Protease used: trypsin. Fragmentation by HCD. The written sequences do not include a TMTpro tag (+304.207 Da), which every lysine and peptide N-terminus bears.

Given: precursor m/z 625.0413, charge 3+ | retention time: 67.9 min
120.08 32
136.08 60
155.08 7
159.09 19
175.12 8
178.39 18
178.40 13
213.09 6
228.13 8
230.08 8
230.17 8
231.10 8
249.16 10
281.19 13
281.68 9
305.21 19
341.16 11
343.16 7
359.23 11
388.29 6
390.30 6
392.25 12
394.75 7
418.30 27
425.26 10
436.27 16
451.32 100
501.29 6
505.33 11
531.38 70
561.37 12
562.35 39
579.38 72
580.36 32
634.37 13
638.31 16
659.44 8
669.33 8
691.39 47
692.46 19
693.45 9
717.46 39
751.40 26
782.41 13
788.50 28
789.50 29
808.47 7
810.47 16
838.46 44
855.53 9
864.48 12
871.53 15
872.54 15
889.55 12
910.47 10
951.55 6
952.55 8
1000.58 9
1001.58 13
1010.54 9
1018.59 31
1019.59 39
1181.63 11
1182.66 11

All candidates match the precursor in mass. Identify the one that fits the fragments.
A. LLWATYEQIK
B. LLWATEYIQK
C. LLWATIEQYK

Answer B: LLWATEYIQK. For the b and y ions, the match counts are 8 for A, 10 for B and 6 for C.

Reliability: 99%
Interpreted peaks: 451.32 = y1, 579.38 = y2, 692.46 = y3, 855.53 = y4, 418.30 = b1, 531.38 = b2, 717.46 = b3, 788.50 = b4, 889.55 = b5, 1018.59 = b6, 561.37 = y2-H2O, 562.35 = y2-NH3, 281.68 = y2-NH3 2+, 871.53 = b5-H2O, 1000.58 = b6-H2O, 390.30 = a1, 213.09 = int TE-H2O, 231.10 = int TE, 136.08 = immonium Y, 159.09 = immonium W, 305.21 = tag ion, 872.54 = b5-H2O iso1, 1019.59 = b6 iso1